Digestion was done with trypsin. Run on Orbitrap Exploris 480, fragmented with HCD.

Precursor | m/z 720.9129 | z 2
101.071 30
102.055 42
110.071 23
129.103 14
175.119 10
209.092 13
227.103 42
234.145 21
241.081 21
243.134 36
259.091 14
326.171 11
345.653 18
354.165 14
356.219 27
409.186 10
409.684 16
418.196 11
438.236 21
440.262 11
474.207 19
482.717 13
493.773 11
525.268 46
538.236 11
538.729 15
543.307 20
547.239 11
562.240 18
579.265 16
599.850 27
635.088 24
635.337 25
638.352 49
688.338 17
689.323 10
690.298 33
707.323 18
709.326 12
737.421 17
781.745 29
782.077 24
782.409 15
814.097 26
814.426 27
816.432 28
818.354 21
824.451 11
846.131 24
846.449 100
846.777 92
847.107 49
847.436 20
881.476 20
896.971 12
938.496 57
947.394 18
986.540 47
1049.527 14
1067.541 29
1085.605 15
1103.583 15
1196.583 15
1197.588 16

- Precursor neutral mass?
  Multiplying (m/z − 1.00728) by 2 gives a neutral mass of 1439.811 Da.

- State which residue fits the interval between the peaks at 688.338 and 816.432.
  The spacing of 128.094 matches lysine (K), whose residue mass is 128.095.

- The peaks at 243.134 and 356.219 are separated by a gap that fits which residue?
  Taking the difference yields 113.085, in agreement with leucine or isoleucine (L/I), residue mass 113.084.

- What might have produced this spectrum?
  - IELVGIKEQQQR (almost certain)

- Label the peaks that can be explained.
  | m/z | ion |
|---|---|
| 986.540 | y8 |
| 102.055 | imm(E) |
| 243.134 | b2 |
| 101.071 | imm(Q) |
| 816.432 | y6 |
| 599.850 | y10++ |
| 356.219 | b3 |
| 543.307 | y9++ |
| 688.338 | y5 |
| 1085.605 | y9 |
| 493.773 | y8++ |
| 175.119 | y1 |

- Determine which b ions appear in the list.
  b2 and b3.